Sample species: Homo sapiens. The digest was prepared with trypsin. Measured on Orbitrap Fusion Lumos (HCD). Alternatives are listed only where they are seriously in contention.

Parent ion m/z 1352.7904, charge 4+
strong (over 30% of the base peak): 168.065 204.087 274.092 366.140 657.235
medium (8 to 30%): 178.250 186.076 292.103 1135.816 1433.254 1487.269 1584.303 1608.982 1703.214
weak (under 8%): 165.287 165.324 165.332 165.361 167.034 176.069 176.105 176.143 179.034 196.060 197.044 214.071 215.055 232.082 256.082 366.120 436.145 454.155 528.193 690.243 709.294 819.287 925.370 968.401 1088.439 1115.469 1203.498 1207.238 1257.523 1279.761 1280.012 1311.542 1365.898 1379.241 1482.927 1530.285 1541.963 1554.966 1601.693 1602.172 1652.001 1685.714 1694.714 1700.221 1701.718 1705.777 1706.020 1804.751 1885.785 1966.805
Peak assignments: none
Sequence: unidentified
Neutral mass: 5407.132 Da